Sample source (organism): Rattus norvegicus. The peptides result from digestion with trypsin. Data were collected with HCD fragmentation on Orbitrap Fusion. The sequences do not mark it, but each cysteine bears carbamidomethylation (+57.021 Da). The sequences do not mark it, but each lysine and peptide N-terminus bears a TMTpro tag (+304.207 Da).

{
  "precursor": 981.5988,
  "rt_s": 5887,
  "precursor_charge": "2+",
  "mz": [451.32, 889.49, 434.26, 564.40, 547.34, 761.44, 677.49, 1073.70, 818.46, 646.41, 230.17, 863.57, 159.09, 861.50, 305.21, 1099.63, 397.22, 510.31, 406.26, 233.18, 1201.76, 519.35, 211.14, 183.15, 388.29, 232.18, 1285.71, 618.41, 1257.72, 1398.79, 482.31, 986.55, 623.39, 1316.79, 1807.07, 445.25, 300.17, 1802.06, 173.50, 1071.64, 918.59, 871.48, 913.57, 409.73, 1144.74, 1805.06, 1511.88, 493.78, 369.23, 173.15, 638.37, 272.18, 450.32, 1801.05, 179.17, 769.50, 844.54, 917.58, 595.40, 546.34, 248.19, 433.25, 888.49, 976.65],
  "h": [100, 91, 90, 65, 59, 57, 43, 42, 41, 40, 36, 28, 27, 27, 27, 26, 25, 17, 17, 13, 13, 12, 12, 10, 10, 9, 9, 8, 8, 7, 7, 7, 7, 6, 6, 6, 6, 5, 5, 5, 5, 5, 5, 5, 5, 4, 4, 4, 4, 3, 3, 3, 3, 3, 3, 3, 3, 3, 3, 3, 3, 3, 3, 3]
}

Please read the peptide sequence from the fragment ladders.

Precursor m/z = 981.5988, charge = 2+, neutral mass = 1961.183 Da.

y series (read from the C-terminus; start 19.018, water plus a proton):
y1 451.32: +432.30 = K(+304.21)
y2 564.40: +113.08 = L/I
y3 677.49: +113.09 = L/I
y4 863.57: +186.08 = W
y5 976.65: +113.08 = L/I
y6 1073.70: +97.05 = P
y7 1144.74: +71.04 = A
y8 1201.76: +57.02 = G
y9 1316.79: +115.03 = D
From: last y ion; to: whole peptide (MH+); difference: 645.40 = an unresolved gap

b series | from N-terminus | start H+ (1.007):
b1 434.26: +433.25 = E with the terminal +304.21
b2 547.34: +113.08 = L/I
b3 646.41: +99.07 = V
b4 761.44: +115.03 = D
b5 818.46: +57.02 = G
b6 889.49: +71.03 = A
b7 986.55: +97.06 = P
b8 1099.63: +113.08 = L/I
b9 1285.71: +186.08 = W
b10 1398.79: +113.08 = L/I
b11 1511.88: +113.09 = L/I
Interval from the last b ion to the full peptide (MH+ less H2O): 432.30 = K(+304.21)

We match the spectrum to ELVDGAPLWLLK, calculated mass 1961.185 Da. The steps do not tell L from I, so the letters chosen there are not shown by the ladders.

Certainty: almost certain, 99%
Ions assigned: 159.09 -> imm W | 183.15 -> int(PL-28) | 211.14 -> int(PL) | 272.18 -> int(LW-28) | 300.17 -> int(LW) | 305.21 -> cleaved tag | 397.22 -> int(PLW) | 406.26 -> a1 | 434.26 -> b1 | 451.32 -> y1 | 510.31 -> int(PLWL) | 519.35 -> a2 | 547.34 -> b2 | 564.40 -> y2 | 618.41 -> a3 | 623.39 -> int(PLWLL) | 646.41 -> b3 | 677.49 -> y3 | 761.44 -> b4 | 818.46 -> b5 | 861.50 -> a6 | 863.57 -> y4 | 871.48 -> b6-18 | 889.49 -> b6 | 976.65 -> y5 | 986.55 -> b7 | 1071.64 -> a8 | 1073.70 -> y6 | 1099.63 -> b8 | 1144.74 -> y7 | 1201.76 -> y8 | 1257.72 -> a9 | 1285.71 -> b9 | 1316.79 -> y9 | 1398.79 -> b10 | 1511.88 -> b11